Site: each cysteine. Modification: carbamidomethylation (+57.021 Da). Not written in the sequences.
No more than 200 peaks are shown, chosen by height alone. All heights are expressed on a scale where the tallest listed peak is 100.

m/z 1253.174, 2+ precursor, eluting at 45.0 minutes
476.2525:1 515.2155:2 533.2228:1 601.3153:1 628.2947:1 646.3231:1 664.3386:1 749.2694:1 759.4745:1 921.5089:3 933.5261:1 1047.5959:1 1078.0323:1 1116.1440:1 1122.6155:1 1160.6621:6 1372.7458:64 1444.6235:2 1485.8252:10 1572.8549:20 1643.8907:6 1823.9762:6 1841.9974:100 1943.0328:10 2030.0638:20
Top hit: AFGSLSTPTASLPDLNSSALSSILR, 0.90
PTMs: none; Molecular formula: C109H181N29O38
Ion assignments: 1841.9974 y18, 1372.7458 y13, 2030.0638 y20, 1572.8549 y15, 1943.0328 y19, 1485.8252 y14, 1643.8907 y16, 1823.9762 y18-H2O, 1160.6621 y11, 921.5089 y18++, 646.3231 b7-H2O, 1047.5959 y10, 933.5261 y9, 476.2525 b5, 759.4745 y7, 664.3386 b7

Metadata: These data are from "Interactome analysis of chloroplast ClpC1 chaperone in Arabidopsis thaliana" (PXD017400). The sample under study is from Arabidopsis thaliana. Recorded for this sample: material: rosette leaf, StrepTactin affinity eluate. The peptides result from digestion with trypsin. Instrument used: Q Exactive.